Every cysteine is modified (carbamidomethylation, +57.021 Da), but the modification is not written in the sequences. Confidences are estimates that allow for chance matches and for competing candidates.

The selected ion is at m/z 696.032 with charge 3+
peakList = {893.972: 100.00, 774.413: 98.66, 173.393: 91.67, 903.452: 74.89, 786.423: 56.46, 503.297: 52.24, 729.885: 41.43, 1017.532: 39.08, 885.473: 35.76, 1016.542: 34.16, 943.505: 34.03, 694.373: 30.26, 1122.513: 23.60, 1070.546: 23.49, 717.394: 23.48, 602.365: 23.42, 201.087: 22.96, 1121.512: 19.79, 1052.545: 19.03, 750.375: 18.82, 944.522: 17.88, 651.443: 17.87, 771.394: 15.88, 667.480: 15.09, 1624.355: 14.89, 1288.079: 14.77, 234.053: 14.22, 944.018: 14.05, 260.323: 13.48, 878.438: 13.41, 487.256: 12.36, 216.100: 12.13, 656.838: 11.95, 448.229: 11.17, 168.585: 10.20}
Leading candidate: EAVSQLADKQLEGDVATGVR
Estimated probability: 99%
Theoretical neutral mass: 2085.0702 Da; Bonds covered: 12 of 19; Protein's organism: Ferrimicrobium acidiphilum; Measured neutral mass: 2085.074 Da; Termini: one end was not made by the enzyme; Order taken from the database: E1-A2, S4-Q5, D8-Q10, A16-T17, G18-R20
Fragment assignments: 893.972 y17 2+; 774.413 y8; 903.452 y9; 786.423 y15 2+; 503.297 y5; 729.885 y14 2+; 1016.542 y10; 943.505 y18 2+; 694.373 y13 2+; 1070.546 b10; 717.394 y7; 602.365 y6; 201.087 b2; 1052.545 b10-H2O; 878.438 b17 2+; 216.100 internal SQ; 656.838 b12 2+

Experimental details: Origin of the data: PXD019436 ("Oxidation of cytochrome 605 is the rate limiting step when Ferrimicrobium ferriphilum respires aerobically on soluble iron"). Sample species: Ferrimicrobium acidiphilum DSM 19497. Sample conditions: run type: fraction series; strain: DSM 19497; material: cells; fraction: basic reverse phase fraction 05. Proteins were digested with trypsin. Tandem mass spectra were obtained on Orbitrap Fusion by means of HCD fragmentation.